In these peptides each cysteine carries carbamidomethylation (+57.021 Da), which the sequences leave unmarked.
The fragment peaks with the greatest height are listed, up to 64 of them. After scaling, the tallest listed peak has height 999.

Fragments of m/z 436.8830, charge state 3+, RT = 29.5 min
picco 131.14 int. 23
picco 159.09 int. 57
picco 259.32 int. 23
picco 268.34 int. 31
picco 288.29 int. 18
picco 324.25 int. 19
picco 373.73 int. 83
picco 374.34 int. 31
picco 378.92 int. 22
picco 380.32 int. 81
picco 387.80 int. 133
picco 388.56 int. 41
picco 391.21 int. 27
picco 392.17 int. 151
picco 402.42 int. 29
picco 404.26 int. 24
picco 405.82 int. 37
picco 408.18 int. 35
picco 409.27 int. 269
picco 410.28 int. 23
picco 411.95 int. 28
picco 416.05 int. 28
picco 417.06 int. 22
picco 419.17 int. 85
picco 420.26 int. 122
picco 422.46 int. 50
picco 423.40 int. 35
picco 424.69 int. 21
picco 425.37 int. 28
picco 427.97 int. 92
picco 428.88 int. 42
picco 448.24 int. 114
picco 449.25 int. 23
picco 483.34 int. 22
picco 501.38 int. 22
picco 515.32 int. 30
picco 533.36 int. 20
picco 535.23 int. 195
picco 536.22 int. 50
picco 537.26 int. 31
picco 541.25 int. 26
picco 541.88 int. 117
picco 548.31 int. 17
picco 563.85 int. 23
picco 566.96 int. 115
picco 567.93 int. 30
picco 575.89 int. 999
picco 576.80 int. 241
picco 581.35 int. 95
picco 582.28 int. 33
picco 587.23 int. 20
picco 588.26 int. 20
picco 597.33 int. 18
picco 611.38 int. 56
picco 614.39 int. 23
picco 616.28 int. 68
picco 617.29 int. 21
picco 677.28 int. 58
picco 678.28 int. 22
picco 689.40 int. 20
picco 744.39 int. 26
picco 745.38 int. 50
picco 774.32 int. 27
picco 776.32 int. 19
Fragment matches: 391.21 (y3), 448.24 (y4), 535.23 (y5), 483.34 (y8++), 575.89 (y10++), 611.38 (y11++), 588.26 (b6), 774.32 (b7), 387.80 (b7++), 566.96 (y10-H2O++), 131.14 (a2), 449.25 (y4 isotope), 536.22 (y5 isotope)
Best candidate: SAGKFPWSGTDR 99%
Formula: C58H85N17O18; Precursor mass error: +1.0 ppm; Share of listed intensity explained: 41%; Backbone bonds with an ion: 7 of 11; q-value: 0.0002; Protein's organism: Chlamydomonas reinhardtii; Observed mass: 1307.627 Da

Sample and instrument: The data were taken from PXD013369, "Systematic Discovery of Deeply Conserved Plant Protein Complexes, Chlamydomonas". Organism(s): Chlamydomonas reinhardtii. Co-fractionation mass spectrometry (CF-MS) of Chlamydomonas reinhardtii native protein extracts, used to find conserved plant protein complexes. Whole-organism extract of strain UTEX 90 was separated by size exclusion and by ion exchange chromatography. An attempted nuclear extract of the cell-wall-less strain UTEX 2337 was separated by size exclusion. Each fraction was analysed by LC-MS/MS. Recorded for this sample: run type: fraction series; material: whole cells; fraction: 50. Cleavage enzyme: trypsin. The spectra were recorded with CID fragmentation. Low-resolution MS/MS; allow 0.5 m/z on fragment masses.